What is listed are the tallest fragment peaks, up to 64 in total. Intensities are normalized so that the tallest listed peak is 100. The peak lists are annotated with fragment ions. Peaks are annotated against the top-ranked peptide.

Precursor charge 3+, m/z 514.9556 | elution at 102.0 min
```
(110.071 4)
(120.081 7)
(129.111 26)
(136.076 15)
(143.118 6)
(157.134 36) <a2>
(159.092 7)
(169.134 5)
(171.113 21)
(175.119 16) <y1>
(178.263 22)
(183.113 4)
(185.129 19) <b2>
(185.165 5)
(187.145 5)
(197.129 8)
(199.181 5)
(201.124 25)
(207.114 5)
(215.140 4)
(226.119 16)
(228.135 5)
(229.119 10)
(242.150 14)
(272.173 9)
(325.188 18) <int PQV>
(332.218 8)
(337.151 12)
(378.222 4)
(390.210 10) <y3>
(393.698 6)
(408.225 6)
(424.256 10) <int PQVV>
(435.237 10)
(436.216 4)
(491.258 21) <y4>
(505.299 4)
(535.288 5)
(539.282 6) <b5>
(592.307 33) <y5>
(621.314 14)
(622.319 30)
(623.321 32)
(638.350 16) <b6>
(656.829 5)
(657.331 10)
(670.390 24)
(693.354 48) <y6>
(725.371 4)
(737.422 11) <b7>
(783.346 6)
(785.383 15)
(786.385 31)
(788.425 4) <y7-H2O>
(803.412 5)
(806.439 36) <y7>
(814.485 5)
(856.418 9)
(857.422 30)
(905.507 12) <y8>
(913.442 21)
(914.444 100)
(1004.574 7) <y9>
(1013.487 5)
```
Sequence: AIEPQVVITTTTNR
Assignment confidence: high
Alternatives: -
Formula: C66H115N19O23
Backbone bonds with an ion: 9 of 13
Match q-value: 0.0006
Source protein: Exopolysaccharide export protein (pssN, Q2K587)
Protein positions: 167-180
Protein's organism: Rhizobium etli
Observed mass: 1541.845 Da

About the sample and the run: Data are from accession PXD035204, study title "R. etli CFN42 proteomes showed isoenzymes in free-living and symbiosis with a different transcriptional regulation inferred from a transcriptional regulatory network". Source organism: Rhizobium etli CFN 42. Sample details: strain: CFN42; material: free-living cells; setting: free-living culture; time: 6 h growth; medium: minimal medium with ammonium chloride and succinate. The protease used was trypsin. Mass spectrometer LTQ, fragmentation HCD.